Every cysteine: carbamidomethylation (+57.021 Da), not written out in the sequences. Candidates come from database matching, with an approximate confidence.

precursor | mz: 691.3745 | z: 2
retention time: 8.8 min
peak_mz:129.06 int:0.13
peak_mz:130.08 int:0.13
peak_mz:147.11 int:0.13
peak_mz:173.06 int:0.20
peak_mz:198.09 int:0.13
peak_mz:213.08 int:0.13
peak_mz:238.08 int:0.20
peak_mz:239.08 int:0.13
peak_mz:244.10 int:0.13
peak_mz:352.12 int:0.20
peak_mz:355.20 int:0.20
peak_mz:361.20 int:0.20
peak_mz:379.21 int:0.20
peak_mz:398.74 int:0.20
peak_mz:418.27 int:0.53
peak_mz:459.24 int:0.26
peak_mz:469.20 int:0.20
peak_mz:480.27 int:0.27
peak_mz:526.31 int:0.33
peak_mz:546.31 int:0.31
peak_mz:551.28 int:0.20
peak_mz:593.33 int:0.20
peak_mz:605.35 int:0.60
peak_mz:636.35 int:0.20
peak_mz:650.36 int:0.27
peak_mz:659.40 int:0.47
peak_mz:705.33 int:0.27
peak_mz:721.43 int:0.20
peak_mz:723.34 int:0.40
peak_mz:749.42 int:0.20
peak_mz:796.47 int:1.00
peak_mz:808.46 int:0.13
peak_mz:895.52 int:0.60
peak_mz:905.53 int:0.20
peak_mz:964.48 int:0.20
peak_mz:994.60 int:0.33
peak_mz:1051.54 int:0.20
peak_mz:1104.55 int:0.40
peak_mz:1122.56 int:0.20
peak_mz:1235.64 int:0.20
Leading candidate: GDASGVVHLQSAIK - 99%
Modified residues: none
Molecular formula: C59H100N18O20
Calculated monoisotopic mass: 1380.7361 Da
Intensity explained: 57%
Backbone bonds with an ion: 9 of 13
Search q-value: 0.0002
Order not shown by the fragments: G1-D2, A3-S4, L9-Q10, S11-A12
Identified fragments:
  796.47 y7
  895.52 y8
  605.35 y12++
  659.40 y6
  723.34 b8
  1104.55 b12-H2O
  526.31 y10++
  994.60 y9
  705.33 b8-H2O
  1122.56 b12
  173.06 b2
  379.21 internal HLQ
  398.74 y7++
  469.20 b6-H2O
  964.48 b10
  1235.64 b13
  130.08 y1-NH3
  147.11 y1

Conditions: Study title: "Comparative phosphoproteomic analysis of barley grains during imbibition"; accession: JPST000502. Sample details: organism: Hordeum vulgare; strain: Golden Promise; material: embryo; extract: phosphopeptide enrichment (HAMMOC, titania). Protease: trypsin. Spectrometer: TripleTOF 5600.